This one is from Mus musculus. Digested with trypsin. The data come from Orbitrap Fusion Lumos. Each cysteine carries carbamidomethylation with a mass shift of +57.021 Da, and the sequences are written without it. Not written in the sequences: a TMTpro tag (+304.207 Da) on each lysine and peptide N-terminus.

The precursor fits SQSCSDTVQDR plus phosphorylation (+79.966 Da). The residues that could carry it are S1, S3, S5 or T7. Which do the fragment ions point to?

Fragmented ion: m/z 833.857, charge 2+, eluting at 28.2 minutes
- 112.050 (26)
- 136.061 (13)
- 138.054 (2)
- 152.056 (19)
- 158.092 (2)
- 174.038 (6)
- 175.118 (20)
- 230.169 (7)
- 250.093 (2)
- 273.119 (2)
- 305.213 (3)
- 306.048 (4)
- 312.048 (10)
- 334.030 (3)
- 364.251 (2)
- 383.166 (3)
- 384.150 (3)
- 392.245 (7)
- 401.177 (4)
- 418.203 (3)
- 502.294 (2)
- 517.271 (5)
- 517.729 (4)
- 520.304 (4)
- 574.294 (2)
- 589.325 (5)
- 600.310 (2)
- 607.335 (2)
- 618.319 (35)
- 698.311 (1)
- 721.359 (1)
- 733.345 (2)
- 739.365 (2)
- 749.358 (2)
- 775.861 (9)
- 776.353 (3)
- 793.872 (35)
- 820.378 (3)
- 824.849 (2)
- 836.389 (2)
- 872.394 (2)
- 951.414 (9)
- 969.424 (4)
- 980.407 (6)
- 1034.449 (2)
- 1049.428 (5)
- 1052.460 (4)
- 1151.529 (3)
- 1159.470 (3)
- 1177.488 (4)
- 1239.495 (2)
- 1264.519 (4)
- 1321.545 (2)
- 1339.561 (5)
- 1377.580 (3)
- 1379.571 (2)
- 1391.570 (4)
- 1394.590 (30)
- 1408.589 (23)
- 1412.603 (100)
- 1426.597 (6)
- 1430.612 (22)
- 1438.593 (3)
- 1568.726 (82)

S3, not S1, is consistent with b1 at 392.245 and b2 at 520.304. A modification at S3 accounts for y7 at 820.378 and y8 at 980.407, whereas one at S5 does not. Modification at S3 explains y5 at 618.319, y7 at 820.378 and y8 at 980.407; modification at T7 does not. Position of the modification: S3. Written out: SQS[Phospho]CSDTVQDR.

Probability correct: 0.98
Identified fragments: 175.12 y1 | 418.20 y3 | 517.27 y4 | 618.32 y5 | 733.35 y6 | 820.38 y7 | 980.41 y8 | 392.25 b1 | 520.30 b2 | 158.09 y1-NH3 | 273.12 y2-NH3 | 401.18 y3-NH3 | 600.31 y5-H2O | 1049.43 y9-H3PO4 | 1177.49 y10-H3PO4 | 502.29 b2-H2O | 589.33 b3-H3PO4 | 749.36 b4-H3PO4 | 836.39 b5-H3PO4 | 951.41 b6-H3PO4 | 1052.46 b7-H3PO4 | 1151.53 b8-H3PO4 | 364.25 a1 | 824.85 precursor-H2O++ | 305.21 cleaved tag